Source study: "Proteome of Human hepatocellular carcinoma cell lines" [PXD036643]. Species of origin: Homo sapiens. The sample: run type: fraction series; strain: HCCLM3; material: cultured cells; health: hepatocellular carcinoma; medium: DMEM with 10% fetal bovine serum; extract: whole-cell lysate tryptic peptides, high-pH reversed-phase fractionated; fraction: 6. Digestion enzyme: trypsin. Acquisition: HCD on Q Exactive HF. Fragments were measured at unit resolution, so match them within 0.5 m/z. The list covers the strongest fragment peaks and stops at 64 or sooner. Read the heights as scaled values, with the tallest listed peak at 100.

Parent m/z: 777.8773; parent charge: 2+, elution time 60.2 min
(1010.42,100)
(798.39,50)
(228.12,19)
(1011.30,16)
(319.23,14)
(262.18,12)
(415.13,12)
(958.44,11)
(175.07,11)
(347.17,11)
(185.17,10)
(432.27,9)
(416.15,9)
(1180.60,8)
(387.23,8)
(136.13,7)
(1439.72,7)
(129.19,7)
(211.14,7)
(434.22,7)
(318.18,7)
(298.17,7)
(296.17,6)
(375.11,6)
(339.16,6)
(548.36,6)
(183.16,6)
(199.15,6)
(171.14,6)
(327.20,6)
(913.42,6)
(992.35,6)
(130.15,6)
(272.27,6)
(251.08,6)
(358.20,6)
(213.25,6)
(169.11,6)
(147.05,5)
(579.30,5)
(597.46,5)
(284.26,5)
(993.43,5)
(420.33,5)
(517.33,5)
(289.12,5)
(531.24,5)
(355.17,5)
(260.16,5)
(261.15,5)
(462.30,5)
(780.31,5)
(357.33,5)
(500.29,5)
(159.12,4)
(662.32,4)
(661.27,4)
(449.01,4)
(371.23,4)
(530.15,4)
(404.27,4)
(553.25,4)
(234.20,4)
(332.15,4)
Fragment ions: y1 at 175.07, y2 at 262.18, y5 at 553.25, y7(2+) at 371.23, y8 at 798.39, y9 at 913.42, y10 at 1010.42, y12 at 1180.60, b2 at 228.12, b3 at 375.11, b4 at 432.27, y3-17 at 332.15, y8-18 at 780.31, y10-18 at 992.35, b2-17 at 211.14, b3-18 at 357.33, b3-17 at 358.20, b4-17 at 415.13, a3 at 347.17, a4 at 404.27, a5 at 517.33, y10 isotope at 1011.30
Suggested sequence: LNFGIPDGSTGFSSR (0.99)
Calculated mass: 1553.7474 Da; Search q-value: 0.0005; Precursor neutral mass: 1553.740 Da; Termini: one end was not made by the enzyme